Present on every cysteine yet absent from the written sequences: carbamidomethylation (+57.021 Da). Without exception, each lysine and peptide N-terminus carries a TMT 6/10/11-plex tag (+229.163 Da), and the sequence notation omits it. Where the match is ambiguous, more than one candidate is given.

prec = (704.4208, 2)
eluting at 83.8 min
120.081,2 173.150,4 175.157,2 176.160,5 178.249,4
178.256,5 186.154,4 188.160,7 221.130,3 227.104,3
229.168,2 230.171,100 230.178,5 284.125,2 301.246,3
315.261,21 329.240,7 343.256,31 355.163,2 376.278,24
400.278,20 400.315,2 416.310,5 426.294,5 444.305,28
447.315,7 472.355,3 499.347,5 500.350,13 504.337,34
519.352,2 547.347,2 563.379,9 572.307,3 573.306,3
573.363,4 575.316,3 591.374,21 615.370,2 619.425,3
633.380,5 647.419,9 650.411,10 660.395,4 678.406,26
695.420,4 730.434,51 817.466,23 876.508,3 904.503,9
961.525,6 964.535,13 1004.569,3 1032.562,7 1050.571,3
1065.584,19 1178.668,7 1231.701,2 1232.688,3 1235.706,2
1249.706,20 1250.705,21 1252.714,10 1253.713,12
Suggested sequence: LTFSPEGAK
Chance of being right: 99%
Competing matches: none found
Modified residues: only the fixed ones | Molecular formula: C59[13C]8H108N12[15N]2O18 | Error: +6.8 ppm | Intensity explained: 71% | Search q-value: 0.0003 | Protein's organism: Desulfitobacterium hafniense | Specificity: one end was not made by the enzyme
Assigned peaks:
- immonium F, 120.08
- PE internal, 227.10
- tag ion, 230.17
- PEG internal, 284.13
- a1, 315.26
- b1, 343.26
- PEGA internal, 355.16
- y1, 376.28
- a2, 416.31
- b2-H2O, 426.29
- b2, 444.31
- y2, 447.32
- y3, 504.34
- a3, 563.38
- b3-H2O, 573.36
- b3, 591.37
- y4-H2O, 615.37
- y4, 633.38
- a4, 650.41
- b4-H2O, 660.40
- b4, 678.41
- parent-H2O²⁺, 695.42
- y5, 730.43
- y6, 817.47
- a6, 876.51
- b6, 904.50
- b7, 961.53
- y7, 964.54
- a8, 1004.57
- b8, 1032.56
- y8, 1065.58

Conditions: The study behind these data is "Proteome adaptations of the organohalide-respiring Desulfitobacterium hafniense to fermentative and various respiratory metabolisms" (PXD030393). In terms of species, the sample is from Desulfitobacterium hafniense DCB-2. Experimental condition: strain: DCB-2; material: cells; extract: OFF-Gel peptide fraction; fraction: 07. The protease here was trypsin. For these measurements the instrument was Orbitrap Fusion Lumos and fragmentation was done by HCD.